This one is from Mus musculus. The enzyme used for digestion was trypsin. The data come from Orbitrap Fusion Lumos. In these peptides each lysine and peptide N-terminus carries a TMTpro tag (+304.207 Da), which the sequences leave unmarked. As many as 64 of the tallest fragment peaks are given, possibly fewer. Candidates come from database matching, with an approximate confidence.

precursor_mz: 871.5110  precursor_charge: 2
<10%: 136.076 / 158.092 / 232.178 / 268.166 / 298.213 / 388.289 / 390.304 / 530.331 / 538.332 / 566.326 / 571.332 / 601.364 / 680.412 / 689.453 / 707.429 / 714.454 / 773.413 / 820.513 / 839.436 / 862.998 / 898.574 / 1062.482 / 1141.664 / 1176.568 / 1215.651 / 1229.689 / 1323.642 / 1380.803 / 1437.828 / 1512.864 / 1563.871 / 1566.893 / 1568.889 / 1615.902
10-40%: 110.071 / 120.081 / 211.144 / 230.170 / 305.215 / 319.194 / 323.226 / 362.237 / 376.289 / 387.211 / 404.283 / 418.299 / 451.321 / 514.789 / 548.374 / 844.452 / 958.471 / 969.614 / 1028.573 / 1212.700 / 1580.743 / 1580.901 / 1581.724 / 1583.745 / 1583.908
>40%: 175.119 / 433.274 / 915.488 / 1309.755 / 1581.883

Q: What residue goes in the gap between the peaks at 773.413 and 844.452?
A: Observed 71.039, residue mass 71.037, matched to alanine (A).

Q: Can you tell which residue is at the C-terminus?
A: Arginine [R].

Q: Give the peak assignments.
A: 175.119: y1, 601.364: y5, 714.454: y6, 898.574: y8, 969.614: y9, 1309.755: y12, 1380.803: y13, 362.237: b1, 433.274: b2, 530.331: b3, 773.413: b5, 844.452: b6, 915.488: b7, 1028.573: b8, 1141.664: b9, 1212.700: b10, 158.092: y1-NH3, 862.998: precursor-NH3 2+, 298.213: internal ALL, 305.215: whole tag

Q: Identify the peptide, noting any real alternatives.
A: GAPNEAALLALIER [99%]